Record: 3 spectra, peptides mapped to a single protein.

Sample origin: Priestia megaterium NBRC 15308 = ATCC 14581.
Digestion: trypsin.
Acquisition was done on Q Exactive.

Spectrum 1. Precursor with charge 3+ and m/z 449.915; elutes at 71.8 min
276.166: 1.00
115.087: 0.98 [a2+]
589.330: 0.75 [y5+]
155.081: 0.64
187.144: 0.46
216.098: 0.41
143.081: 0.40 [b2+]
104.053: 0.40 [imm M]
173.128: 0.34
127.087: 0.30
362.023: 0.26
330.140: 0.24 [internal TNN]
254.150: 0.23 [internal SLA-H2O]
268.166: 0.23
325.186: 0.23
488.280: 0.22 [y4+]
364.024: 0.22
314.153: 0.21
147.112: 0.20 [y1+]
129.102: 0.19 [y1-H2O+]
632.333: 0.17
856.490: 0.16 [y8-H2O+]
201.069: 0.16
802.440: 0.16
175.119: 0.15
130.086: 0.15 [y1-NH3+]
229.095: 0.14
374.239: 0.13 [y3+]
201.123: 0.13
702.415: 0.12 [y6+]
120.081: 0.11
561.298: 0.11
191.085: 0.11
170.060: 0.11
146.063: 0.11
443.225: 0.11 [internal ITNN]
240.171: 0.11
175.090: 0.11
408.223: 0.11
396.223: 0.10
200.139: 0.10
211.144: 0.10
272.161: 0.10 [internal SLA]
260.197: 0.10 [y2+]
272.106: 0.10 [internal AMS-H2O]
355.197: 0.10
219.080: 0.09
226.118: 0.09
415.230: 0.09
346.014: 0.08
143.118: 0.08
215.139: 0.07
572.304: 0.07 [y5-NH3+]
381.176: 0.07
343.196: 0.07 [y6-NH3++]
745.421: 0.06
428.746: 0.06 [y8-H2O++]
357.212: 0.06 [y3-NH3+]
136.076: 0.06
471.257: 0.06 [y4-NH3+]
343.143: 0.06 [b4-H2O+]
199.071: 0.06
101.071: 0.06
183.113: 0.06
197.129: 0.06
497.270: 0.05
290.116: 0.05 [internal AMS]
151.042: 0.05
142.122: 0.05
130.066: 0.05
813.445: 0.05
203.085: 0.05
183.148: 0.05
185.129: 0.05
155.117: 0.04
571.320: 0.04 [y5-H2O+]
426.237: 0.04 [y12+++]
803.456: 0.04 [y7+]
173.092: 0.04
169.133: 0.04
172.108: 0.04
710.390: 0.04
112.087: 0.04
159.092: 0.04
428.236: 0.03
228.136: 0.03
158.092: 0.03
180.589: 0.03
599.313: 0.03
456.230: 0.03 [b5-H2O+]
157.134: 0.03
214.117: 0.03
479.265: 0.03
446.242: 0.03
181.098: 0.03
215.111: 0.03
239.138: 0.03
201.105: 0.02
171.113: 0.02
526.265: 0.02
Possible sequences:
  AAMSLATITNNIK (near certain, 99%)

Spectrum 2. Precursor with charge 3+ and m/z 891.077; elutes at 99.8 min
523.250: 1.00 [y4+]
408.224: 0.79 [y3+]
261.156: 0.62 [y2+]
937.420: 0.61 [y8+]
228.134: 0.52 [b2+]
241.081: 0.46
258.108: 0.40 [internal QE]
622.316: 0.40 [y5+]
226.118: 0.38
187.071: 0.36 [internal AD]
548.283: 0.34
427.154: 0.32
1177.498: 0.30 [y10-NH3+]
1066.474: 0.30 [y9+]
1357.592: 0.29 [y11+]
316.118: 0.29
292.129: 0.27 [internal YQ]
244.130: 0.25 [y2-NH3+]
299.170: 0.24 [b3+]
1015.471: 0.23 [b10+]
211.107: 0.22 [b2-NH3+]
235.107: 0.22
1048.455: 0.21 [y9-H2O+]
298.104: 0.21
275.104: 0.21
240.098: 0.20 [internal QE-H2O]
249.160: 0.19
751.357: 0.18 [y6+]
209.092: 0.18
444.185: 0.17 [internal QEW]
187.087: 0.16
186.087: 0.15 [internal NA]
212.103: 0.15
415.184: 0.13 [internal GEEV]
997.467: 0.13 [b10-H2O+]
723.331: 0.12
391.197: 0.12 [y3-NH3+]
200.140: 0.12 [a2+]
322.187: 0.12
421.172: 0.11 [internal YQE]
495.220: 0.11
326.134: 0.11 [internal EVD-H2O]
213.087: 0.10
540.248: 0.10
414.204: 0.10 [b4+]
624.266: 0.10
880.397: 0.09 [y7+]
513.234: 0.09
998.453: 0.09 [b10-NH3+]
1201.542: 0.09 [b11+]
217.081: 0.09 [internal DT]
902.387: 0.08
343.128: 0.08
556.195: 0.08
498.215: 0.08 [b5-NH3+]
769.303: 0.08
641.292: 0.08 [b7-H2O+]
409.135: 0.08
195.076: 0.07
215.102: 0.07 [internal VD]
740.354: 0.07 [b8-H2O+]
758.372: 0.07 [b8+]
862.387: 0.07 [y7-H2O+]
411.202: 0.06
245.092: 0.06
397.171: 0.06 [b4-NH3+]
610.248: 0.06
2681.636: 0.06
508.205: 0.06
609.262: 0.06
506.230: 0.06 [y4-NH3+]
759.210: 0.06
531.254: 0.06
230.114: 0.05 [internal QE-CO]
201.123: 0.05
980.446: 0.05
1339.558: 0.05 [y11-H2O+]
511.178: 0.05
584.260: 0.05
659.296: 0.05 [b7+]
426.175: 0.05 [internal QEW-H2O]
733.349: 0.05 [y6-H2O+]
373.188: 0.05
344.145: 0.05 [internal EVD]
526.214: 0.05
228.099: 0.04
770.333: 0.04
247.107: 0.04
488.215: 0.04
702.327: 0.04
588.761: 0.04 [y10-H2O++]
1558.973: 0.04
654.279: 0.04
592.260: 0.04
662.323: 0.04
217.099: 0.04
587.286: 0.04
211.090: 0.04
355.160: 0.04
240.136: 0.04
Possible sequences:
  INADTGSVQEWLYQEGEEVDFNK (near certain, 99%)

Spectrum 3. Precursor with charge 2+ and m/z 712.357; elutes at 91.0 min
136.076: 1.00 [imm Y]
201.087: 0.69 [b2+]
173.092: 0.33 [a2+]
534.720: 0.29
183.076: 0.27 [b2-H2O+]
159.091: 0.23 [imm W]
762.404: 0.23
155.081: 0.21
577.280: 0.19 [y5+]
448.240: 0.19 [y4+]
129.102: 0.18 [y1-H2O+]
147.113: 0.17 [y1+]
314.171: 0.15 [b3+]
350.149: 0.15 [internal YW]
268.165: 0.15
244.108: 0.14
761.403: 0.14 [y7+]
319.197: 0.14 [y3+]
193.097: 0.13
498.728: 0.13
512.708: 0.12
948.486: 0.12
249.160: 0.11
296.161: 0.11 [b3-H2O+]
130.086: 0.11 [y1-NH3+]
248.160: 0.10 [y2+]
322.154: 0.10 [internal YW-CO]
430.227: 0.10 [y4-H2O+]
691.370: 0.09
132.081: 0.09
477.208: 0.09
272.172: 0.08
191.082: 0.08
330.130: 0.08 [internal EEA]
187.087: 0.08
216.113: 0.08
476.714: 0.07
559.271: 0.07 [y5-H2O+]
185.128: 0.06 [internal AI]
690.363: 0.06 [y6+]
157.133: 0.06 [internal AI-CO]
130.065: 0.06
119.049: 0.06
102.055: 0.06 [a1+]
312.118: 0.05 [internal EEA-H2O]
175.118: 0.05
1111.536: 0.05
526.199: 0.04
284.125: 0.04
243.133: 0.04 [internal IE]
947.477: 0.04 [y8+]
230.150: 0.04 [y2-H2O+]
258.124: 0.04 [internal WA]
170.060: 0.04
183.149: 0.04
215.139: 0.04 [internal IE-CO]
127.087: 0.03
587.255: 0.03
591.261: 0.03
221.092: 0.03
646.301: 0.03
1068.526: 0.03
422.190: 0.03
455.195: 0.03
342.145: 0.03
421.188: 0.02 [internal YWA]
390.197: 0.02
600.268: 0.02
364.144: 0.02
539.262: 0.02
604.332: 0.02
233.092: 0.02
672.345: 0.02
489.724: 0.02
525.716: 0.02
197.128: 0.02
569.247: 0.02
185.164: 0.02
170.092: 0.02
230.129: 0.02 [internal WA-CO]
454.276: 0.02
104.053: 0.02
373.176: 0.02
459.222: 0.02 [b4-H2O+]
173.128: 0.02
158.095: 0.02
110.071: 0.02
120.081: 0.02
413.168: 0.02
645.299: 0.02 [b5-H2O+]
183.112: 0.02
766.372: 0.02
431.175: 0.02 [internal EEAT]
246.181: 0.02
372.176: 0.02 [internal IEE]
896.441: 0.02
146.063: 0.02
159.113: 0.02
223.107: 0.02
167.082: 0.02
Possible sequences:
  EAIYWAIEEATK (near certain, 99%)

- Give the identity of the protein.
  Fumarate hydratase class I (BG04_2678, A0A0B6ASM6).

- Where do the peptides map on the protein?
  AAMSLATITNNIK (41-53), EAIYWAIEEATK (86-97), INADTGSVQEWLYQEGEEVDFNK (285-307).

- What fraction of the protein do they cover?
  Residue count: 48 covered of 513 total (9%).